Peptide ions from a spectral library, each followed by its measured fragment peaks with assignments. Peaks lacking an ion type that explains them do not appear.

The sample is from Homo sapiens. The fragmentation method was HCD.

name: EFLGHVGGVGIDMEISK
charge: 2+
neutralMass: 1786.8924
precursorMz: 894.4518
msms:
- [1105.553, 999, "y11"]
- [885.438, 642, "p-18^2"]
- [683.348, 574, "b6"]
- [234.143, 535, "y2"]
- [1204.620, 481, "y12"]
- [584.282, 441, "b5"]
- [1186.599, 390, "y12-18"]
- [892.446, 375, "y8"]
- [347.228, 317, "y3"]
- [147.112, 311, "y1"]
- [129.102, 304, "y1-18"]
- [607.314, 286, "y5"]
- [699.850, 254, "y14^2"]
- [1441.669, 238, "b14"]
- [671.338, 225, "y13^2"]
- [566.265, 219, "b5-18"]
- [1048.521, 214, "y10"]
- [1181.580, 201, "b12"]
- [722.332, 195, "y6"]
- [1398.672, 185, "y14"]
- [756.389, 174, "y15^2"]
- [130.086, 172, "y1-17"]
- [665.334, 155, "b6-18"]
- [277.116, 147, "b2"]
- [249.122, 136, "a2"]
P(correct): 99%

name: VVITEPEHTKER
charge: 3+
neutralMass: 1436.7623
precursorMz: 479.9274
msms:
- [171.149, 999, "a2"]
- [448.731, 791, "y7^2"]
- [620.318, 551, "y10^2"]
- [896.456, 518, "y7"]
- [199.144, 435, "b2"]
- [504.247, 318, "y8-18^2"]
- [563.776, 314, "y9^2"]
- [175.119, 227, "y1"]
- [197.128, 203, "int IT-18"]
- [670.360, 197, "y5"]
- [110.071, 183, "immonium H"]
- [533.305, 126, "y4"]
- [187.143, 124, "int IT-28"]
- [335.684, 106, "y5^2"]
- [203.102, 97, "int TE-28"]
- [1025.500, 92, "y8"]
- [215.138, 91, "int IT"]
- [185.164, 83, "int VI-28"]
- [513.252, 82, "y8^2"]
- [439.726, 82, "y7-18^2"]
- [231.096, 76, "int TE"]
- [611.311, 72, "y10-18^2"]
- [102.055, 69, "immonium E"]
- [1126.541, 65, "y9"]
- [669.849, 53, "y11^2"]
- [432.256, 52, "y3"]
- [213.159, 51, "int VI"]
- [227.102, 50, "int EP"]
- [799.406, 45, "y6"]
- [199.107, 39, "int EP-28"]
- [213.087, 38, "int TE-18"]
P(correct): 99%

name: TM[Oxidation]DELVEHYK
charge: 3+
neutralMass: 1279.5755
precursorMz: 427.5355
msms:
- [576.281, 999, "y4"]
- [675.349, 866, "y5"]
- [558.271, 640, "y4-18"]
- [310.178, 578, "y2"]
- [245.079, 541, "int DE"]
- [447.236, 487, "y3"]
- [493.162, 442, "b4"]
- [788.439, 422, "y6"]
- [110.072, 417, "immonium H"]
- [129.103, 375, "y1-18"]
- [249.094, 366, "b2"]
- [267.111, 355, "int EH"]
- [301.130, 354, "int HY"]
- [406.202, 331, "p-64^3"]
- [217.083, 317, "int DE-28"]
- [516.758, 308, "y8^2"]
- [430.175, 285, "int EHY"]
- [147.114, 262, "y1"]
- [366.180, 238, "int VEH"]
- [364.119, 215, "b3"]
- [542.250, 200, "b5-64"]
- [358.163, 196, "int DEL"]
- [263.071, 192, "int M[Oxidation]D"]
- [185.093, 189, "b2-64"]
- [392.114, 183, "int M[Oxidation]DE"]
- [136.077, 168, "immonium Y"]
- [338.178, 161, "y5^2"]
- [475.152, 160, "b4-18"]
- [590.281, 158, "y9^2"]
- [130.087, 149, "y1-17"]
- [588.237, 135, "b5-18"]
- [224.123, 135, "y3^2"]
- [292.165, 118, "y2-18"]
- [606.248, 83, "b5"]
- [657.339, 79, "y5-18"]
- [450.735, 76, "y7-17^2"]
- [505.199, 71, "int M[Oxidation]DEL"]
- [394.723, 68, "y6^2"]
- [273.136, 66, "int HY-28"]
P(correct): 99%

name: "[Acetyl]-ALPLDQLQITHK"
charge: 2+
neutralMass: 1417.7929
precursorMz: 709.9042
msms:
- [1192.672, 999, "y10"]
- [982.534, 523, "y8"]
- [326.171, 522, "int PLD"]
- [385.221, 480, "y3"]
- [596.836, 403, "y10^2"]
- [626.362, 223, "y5"]
- [454.230, 201, "int PLDQ"]
- [1095.604, 171, "y9"]
- [284.174, 151, "y2"]
- [739.439, 144, "y6"]
- [498.302, 137, "y4"]
- [793.441, 126, "b7"]
- [867.492, 125, "y7"]
- [266.163, 117, "y2-18"]
- [324.194, 108, "b3"]
- [227.140, 98, "b2"]
- [147.113, 72, "y1"]
P(correct): 99%